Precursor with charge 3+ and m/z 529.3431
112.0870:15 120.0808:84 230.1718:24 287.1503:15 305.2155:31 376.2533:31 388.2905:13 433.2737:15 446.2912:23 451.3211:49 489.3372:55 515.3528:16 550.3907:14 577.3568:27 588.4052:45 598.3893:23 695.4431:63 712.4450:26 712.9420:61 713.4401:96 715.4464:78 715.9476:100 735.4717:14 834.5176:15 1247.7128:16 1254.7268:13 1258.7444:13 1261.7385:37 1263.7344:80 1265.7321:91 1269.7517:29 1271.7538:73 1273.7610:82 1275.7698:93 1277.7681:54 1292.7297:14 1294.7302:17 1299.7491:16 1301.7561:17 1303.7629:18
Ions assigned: 112.09: immonium R-NH3, 120.08: immonium F, 305.22: cleaved tag, 376.25: b(1), 446.29: b(5)^2, 451.32: y(1), 489.34: b(2), 588.41: b(3), 598.39: y(2), 695.44: y(3), 735.47: b(4), 834.52: y(4)-NH3
First choice: (+304.21)-AIVFRPFK(+304.21) (almost certain)
Modified residues: a TMTpro tag on the N-terminus and a TMTpro tag on K8 | Precursor error: +4.6 ppm | Explained intensity: 28% | Cleavages seen: 7 of 7 | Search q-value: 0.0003 | From protein: DNA-directed RNA polymerase II subunit RPB7 (POLR2G, P62487) | Precursor neutral mass: 1585.007 Da | Order not fixed by the main ion series: none

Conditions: Taxon: Homo sapiens. Conditions of this sample: material: cells. Enzymatic digestion was performed using trypsin. Method used for fragmentation: HCD.